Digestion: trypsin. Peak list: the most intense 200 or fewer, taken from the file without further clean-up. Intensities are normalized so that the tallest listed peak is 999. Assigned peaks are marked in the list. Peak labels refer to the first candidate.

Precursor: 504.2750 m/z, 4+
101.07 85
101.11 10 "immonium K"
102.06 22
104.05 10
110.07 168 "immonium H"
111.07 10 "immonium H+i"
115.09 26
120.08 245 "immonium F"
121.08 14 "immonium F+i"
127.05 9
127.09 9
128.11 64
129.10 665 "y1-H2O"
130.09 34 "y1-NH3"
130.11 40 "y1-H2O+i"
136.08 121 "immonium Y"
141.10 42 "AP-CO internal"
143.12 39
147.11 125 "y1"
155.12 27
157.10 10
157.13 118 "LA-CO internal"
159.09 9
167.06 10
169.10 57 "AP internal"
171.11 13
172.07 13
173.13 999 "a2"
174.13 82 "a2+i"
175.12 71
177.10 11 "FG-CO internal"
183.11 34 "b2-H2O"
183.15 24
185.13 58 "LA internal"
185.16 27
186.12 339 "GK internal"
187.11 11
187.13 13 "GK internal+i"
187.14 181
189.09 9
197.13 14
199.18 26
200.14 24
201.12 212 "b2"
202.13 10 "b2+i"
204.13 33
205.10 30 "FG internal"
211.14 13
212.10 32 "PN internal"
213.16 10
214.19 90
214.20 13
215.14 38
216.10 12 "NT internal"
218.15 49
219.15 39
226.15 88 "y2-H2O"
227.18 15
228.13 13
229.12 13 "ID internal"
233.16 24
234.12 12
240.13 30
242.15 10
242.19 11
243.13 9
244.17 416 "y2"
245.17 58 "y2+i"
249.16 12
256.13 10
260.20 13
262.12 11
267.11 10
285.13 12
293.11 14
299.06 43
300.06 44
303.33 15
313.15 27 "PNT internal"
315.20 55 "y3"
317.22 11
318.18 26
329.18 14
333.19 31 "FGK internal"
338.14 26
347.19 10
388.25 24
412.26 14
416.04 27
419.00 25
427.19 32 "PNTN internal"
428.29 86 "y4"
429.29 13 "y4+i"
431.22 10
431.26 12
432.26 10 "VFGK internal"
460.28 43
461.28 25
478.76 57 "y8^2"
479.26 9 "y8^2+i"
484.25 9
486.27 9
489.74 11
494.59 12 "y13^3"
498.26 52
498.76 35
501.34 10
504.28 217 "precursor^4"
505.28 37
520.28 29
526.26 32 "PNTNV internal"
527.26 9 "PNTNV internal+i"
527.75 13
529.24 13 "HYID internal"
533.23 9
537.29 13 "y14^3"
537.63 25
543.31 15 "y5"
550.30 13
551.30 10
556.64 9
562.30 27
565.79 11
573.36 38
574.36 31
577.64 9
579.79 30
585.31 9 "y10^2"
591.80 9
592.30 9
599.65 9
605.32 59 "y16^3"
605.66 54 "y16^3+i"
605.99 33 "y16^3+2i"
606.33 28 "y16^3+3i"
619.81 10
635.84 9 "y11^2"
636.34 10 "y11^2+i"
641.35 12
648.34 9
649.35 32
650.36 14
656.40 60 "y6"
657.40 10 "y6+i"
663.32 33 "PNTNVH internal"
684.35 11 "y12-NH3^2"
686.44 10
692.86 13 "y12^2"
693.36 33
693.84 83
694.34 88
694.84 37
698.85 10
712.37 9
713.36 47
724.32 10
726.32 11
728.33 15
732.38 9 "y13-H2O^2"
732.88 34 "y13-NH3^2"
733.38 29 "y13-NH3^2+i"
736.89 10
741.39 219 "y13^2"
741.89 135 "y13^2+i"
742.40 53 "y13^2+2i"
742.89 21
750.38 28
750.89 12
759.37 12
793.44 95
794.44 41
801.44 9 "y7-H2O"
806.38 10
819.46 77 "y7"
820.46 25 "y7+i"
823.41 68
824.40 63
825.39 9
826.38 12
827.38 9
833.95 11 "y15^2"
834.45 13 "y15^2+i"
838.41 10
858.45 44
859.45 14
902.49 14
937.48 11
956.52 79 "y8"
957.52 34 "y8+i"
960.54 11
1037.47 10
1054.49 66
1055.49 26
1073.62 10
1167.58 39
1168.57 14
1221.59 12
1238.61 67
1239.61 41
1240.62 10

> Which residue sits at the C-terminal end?
K = lysine.

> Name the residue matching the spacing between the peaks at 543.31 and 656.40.
The two peaks differ by 113.09; this matches leucine or isoleucine (L/I), residue mass 113.08.

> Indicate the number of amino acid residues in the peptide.
Residue count: 18.

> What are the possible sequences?
TVFGKPNTNVHYIDLAPK
Conf.: 99%
Alternative assignments: n/a

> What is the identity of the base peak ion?
m/z 173.13 represents a2, namely the first 2 residues (TV), charge 1+, minus CO.

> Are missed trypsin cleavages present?
Count: 0.